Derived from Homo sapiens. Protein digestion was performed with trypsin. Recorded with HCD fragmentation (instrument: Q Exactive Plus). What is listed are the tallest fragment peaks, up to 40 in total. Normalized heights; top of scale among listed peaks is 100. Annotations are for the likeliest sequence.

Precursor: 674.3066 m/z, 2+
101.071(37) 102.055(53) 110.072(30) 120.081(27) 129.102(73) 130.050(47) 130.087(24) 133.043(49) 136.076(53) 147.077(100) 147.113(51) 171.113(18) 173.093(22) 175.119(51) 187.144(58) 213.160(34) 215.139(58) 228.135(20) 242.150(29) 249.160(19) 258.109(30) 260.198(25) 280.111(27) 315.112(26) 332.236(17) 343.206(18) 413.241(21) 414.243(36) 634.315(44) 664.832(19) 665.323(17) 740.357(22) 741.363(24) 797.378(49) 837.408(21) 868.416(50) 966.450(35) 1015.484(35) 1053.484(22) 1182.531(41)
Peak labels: 147.113 [y1+] | 634.315 [y7+] | 797.378 [y8+] | 868.416 [y9+] | 1015.484 [y10+] | 173.093 [b2+] | 129.102 [y1-H2O+] | 130.087 [y1-NH3+] | 315.112 [b3-H2O+] | 101.071 [imm. Q] | 120.081 [imm. F] | 133.043 [imm. C(cam)] | 136.076 [imm. Y]
Shortlist:
* ATC(+57.02)FAYGQTGSGK - 99%
Modifications: carbamidomethylation on C3
Error: +4.6 ppm
Matched intensity: 38%
Neutral mass: 1346.599 Da